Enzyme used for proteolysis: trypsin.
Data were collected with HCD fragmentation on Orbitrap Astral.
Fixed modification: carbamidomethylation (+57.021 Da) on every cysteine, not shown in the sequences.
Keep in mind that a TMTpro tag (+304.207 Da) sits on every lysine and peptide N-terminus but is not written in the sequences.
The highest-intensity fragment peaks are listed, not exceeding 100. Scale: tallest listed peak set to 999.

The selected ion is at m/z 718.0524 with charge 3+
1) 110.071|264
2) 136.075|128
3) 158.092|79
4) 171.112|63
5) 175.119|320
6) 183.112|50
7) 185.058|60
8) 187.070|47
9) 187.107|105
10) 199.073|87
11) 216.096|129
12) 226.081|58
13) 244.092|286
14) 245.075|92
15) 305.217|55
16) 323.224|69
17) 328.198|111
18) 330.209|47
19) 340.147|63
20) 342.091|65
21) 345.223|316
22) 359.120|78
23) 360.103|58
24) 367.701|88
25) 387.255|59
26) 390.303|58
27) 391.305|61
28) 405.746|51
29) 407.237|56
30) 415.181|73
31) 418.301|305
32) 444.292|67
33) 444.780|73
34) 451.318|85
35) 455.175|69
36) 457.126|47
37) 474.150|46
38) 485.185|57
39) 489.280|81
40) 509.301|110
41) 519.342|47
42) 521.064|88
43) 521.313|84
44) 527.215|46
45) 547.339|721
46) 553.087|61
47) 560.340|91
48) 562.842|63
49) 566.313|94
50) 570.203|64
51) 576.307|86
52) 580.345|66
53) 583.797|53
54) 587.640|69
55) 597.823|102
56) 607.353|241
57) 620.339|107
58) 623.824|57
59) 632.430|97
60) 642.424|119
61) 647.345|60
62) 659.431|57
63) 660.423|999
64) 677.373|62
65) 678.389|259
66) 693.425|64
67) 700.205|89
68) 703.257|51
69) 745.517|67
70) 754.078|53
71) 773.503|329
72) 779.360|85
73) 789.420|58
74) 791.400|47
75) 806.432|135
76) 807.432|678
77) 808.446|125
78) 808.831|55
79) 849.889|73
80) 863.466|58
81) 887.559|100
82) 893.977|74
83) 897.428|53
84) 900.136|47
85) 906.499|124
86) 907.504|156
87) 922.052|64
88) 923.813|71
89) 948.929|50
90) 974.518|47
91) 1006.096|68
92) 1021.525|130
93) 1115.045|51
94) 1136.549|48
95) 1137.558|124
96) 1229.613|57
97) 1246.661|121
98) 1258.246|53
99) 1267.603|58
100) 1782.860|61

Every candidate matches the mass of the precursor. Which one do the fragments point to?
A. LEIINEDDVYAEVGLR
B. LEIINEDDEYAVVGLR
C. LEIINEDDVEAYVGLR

Answer: C, LEIINEDDVEAYVGLR.

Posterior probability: 0.99
Ion assignments: 660.423 is b3, 547.339 is b2, 807.432 is y7, 773.503 is b4, 175.119 is y1, 345.223 is y3, 418.301 is b1, 244.092 is internal NE, 678.389 is y6, 607.353 is y5, 1021.525 is y9, 216.096 is internal NE-CO, 136.075 is immonium Y, 906.499 is y8, 1246.661 is b8, 642.424 is b3-H2O, 328.198 is y3-NH3, 887.559 is b5, 632.430 is a3, 245.075 is internal ED, 158.092 is y1-NH3, 359.120 is internal NED, 415.181 is internal DVEA, 745.517 is a4, 444.292 is y4, 342.091 is internal EDD-H2O, 171.112 is internal GL, 360.103 is internal EDD, 390.303 is a1, 226.081 is internal NE-H2O, 789.420 is y7-H2O, 1229.613 is b8-NH3, 1136.549 is y10, 519.342 is a2